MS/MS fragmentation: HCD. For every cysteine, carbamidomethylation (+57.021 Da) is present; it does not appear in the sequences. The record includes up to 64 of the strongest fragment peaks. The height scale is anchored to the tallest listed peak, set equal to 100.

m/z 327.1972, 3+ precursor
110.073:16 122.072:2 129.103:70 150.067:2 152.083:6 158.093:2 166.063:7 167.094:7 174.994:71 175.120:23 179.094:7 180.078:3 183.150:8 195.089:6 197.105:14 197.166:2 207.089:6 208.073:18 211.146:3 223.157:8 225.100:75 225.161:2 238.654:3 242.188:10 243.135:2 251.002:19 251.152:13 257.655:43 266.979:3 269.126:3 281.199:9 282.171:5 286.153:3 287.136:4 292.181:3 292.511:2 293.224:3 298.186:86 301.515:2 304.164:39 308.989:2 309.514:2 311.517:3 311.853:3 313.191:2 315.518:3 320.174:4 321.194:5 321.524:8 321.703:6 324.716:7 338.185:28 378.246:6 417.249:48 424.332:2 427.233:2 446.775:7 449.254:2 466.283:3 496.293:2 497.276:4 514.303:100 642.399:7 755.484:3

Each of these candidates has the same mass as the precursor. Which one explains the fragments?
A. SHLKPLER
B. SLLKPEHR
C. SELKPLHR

Best fit: A
Matches (b and y ions) = 14 for A, 2 for B and 2 for C.

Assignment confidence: very strong, 99%
Fragment matches: 514.303 = y4, 298.186 = y7^3, 225.100 = b2, 417.249 = y3, 257.655 = y4^2, 304.164 = y2, 338.185 = b3, 175.120 = y1, 110.073 = Imm-H, 197.105 = a2, 251.152 = int. HL, 242.188 = int. LK, 223.157 = int. HL-CO, 321.524 = parent-NH3^3, 183.150 = int. PL-CO, 642.399 = y5, 446.775 = y7^2, 378.246 = y6^2, 321.703 = y5^2, 207.089 = b2-H2O, 321.194 = parent-H2O^3, 282.171 = b5^2, 320.174 = b3-H2O, 497.276 = y4-NH3, 287.136 = y2-NH3, 286.153 = y2-H2O, 466.283 = b4, 755.484 = y6, 211.146 = int. PL, 313.191 = y5-NH3^2, 449.254 = b4-NH3, 496.293 = y4-H2O, 158.093 = y1-NH3, 243.135 = int. LE